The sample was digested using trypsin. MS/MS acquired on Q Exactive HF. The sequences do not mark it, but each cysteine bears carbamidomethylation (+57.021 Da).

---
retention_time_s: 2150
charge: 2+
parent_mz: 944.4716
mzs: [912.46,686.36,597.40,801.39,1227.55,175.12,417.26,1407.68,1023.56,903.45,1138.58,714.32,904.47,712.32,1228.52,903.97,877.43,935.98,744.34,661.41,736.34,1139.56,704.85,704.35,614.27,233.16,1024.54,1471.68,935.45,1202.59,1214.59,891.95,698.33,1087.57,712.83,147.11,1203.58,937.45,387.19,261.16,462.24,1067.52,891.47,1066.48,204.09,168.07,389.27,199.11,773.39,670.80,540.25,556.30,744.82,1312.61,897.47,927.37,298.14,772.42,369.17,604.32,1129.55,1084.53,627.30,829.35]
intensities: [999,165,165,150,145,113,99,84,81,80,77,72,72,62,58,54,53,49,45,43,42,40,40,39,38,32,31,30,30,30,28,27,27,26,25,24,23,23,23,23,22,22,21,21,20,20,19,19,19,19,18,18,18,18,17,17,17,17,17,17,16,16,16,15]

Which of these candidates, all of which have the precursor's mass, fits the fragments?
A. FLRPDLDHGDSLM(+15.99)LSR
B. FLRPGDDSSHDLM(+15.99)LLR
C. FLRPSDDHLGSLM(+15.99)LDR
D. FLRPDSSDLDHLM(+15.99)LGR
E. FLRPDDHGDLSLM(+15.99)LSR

Option B, FLRPGDDSSHDLM(+15.99)LLR.

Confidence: 99%
Ions assigned: 175.12 = y1, 661.41 = y5, 1087.57 = y9, 1202.59 = y10, 1471.68 = y13, 736.34 = y13^2, 261.16 = b2, 417.26 = b3, 686.36 = b6, 801.39 = b7, 1227.55 = b11, 614.27 = b11^2, 670.80 = b12^2, 744.34 = b13^2, 1023.56 = y9-CH4SO, 1138.58 = y10-CH4SO, 1407.68 = y13-CH4SO, 704.35 = y13-CH4SO^2, 233.16 = a2, 389.27 = a3, 935.45 = p-H2O^2, 935.98 = p-NH3^2, 704.85 = y13-CH4SO^2 M+1